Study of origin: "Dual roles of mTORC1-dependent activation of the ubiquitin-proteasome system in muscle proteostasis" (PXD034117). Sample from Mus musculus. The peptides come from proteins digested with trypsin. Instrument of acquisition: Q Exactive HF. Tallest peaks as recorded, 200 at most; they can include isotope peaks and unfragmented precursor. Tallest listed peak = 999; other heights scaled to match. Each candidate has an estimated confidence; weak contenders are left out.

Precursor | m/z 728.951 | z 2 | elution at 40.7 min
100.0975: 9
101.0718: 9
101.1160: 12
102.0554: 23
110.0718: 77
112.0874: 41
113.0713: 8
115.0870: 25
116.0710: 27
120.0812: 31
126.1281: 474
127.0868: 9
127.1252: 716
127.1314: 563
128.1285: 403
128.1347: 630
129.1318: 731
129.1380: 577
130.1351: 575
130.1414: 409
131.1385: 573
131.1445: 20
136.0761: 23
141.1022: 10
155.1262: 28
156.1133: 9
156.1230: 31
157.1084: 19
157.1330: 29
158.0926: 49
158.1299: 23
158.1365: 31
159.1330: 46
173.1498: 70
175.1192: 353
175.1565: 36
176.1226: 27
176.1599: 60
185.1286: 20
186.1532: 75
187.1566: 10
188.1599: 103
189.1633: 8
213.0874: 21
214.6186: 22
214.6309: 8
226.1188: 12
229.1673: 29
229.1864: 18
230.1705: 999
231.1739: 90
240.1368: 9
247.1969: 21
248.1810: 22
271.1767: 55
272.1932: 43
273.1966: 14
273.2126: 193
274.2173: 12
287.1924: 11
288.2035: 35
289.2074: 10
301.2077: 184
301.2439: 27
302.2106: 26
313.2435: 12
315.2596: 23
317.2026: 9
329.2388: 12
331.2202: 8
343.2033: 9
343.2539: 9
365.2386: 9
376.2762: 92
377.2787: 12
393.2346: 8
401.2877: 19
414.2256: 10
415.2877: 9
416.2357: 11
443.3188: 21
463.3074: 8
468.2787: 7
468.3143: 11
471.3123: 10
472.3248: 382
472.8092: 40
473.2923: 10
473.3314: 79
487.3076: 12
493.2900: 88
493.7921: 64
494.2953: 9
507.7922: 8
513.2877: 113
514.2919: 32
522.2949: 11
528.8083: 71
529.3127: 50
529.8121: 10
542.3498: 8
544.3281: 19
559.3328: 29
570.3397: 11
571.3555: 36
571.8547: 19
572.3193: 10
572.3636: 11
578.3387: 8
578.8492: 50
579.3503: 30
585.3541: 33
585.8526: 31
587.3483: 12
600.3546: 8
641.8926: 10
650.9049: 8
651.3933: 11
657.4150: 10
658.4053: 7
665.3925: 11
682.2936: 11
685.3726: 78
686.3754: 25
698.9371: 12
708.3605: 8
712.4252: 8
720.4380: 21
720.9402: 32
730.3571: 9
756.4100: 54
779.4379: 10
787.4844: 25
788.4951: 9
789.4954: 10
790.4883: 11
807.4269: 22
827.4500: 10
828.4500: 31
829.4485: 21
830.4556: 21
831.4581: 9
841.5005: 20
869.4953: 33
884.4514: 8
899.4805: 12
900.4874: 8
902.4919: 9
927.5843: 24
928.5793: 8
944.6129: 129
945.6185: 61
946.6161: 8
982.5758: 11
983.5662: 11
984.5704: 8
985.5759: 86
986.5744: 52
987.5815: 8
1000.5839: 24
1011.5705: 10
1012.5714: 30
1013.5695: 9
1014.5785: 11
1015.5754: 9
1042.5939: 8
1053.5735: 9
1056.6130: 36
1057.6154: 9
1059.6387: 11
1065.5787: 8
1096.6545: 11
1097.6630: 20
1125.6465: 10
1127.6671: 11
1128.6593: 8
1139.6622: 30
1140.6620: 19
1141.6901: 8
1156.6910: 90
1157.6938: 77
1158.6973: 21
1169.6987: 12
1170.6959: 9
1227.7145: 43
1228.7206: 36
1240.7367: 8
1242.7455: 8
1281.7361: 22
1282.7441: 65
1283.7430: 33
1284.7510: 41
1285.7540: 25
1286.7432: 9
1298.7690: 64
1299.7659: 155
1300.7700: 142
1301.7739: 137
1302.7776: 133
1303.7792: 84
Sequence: (+229.16)-APDK(+229.16)DAILR, confident
Calculated mass: 1455.8815 Da
Share of listed intensity explained: 76%
Cleavages seen: 8 of 8
Protein: Ubiquitin-associated domain-containing protein 1 (Ubac1, Q8VDI7)
Residues: 118-126
Organism: Mus musculus
Residues whose order the peaks leave open: none
Annotation:
230.1705  cleaved tag
129.1318  reporter ion
127.1252  reporter ion
128.1347  reporter ion
129.1380  reporter ion
130.1351  reporter ion
131.1385  reporter ion
127.1314  reporter ion
126.1281  reporter ion
130.1414  reporter ion
128.1285  reporter ion
472.3248  y4
175.1192  y1
273.2126  a1
301.2077  b1
944.6129  y6
513.2877  b3
1156.6910  y8
231.1739  cleaved tag M+1
493.2900  b5(2+)
985.5759  b5
473.3314  y4 M+1
685.3726  int PDK(+229.16)D
1157.6938  y8 M+1
528.8083  b6(2+)
493.7921  b5(2+) M+1
945.6185  y6 M+1
271.1767  y2-NH3
756.4100  int PDK(+229.16)DA
986.5744  b5 M+1
529.3127  b6(2+) M+1
578.8492  y8(2+)
158.0926  y1-NH3
112.0874  immonium R-NH3
472.8092  y6(2+)
1056.6130  b6
288.2035  y2
585.3541  b7(2+)
869.4953  int PDK(+229.16)DAI
720.9402  p-NH3(2+) M+1
514.2919  b3 M+1
585.8526  b7(2+) M+1
579.3503  y8(2+) M+1
1139.6622  y8-NH3
176.1226  y1 M+1
302.2106  b1 M+1
686.3754  int PDK(+229.16)D M+1
927.5843  y6-NH3
720.4380  p-NH3(2+)
1158.6973  y8 M+2
131.1445  reporter ion
157.1084  y1-H2O
544.3281  int K(+229.16)DA
1140.6620  y8-NH3 M+1
401.2877  y3
274.2173  a1 M+1
1169.6987  b7
587.3483  y5
570.3397  y8-NH3(2+)
1059.6387  y7
289.2074  y2 M+1
529.8121  b6(2+) M+2
657.4150  int K(+229.16)DAI
641.8926  b8(2+)
1170.6959  b7 M+1
494.2953  b5(2+) M+2
1057.6154  b6 M+1
928.5793  y6-NH3 M+1
987.5815  b5 M+2
946.6161  y6 M+2